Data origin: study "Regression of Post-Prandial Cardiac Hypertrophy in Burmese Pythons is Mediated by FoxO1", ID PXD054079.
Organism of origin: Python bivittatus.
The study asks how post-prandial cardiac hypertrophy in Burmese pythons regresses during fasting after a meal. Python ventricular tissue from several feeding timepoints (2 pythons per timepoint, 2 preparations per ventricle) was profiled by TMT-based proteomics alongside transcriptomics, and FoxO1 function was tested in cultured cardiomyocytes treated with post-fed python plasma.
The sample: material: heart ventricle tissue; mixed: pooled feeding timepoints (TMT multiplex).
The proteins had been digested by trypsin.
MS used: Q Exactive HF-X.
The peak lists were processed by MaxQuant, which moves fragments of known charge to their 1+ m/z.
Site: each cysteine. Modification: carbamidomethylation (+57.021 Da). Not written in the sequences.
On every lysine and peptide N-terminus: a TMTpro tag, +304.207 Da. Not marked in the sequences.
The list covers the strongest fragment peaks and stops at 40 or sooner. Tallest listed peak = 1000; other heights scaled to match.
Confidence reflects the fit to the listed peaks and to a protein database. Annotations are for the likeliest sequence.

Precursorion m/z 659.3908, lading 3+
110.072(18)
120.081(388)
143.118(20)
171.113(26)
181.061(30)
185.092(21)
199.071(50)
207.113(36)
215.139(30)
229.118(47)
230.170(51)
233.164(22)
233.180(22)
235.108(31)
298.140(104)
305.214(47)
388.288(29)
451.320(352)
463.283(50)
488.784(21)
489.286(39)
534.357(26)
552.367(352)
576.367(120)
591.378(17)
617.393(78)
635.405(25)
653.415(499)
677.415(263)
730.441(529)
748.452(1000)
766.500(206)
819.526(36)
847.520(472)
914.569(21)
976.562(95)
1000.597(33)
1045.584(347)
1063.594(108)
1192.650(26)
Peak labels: y1 +K 451.320; y2 +T 552.367; y3 +T 653.415; y4 +L 766.500; y6 +SF 1000.597; b2 +GT 463.283; b3 +L 576.367; b4 +T 677.415; b5 +A 748.452; b6 +V 847.520; b7 +E 976.562; b8 +S 1063.594; y2-H2O 534.357; y3-H2O 635.405; b5-H2O 730.441; b8-H2O 1045.584; b9-H2O 1192.650; a6 819.526; int. AV-CO 143.118; int. AV 171.113; int. SF-CO 207.113; int. TL 215.139; int. VE 229.118; int. SF 235.108; imm F 120.081; whole tag 305.214
Candidate: GTLTAVESFLTTK
Est. probability: 99%
Mods: only the fixed ones | Molecular formula: C77[13C]14H152N16[15N]4O27 | Monoisotopic mass: 1975.1487 Da | Mass error: +1.0 ppm | Matched intensity: 91% | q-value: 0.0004 | Protein match: Saccharopine dehydrogenase-like oxidoreductase (SCCPDH, A0A9F2WF51) | Position in protein: 171-183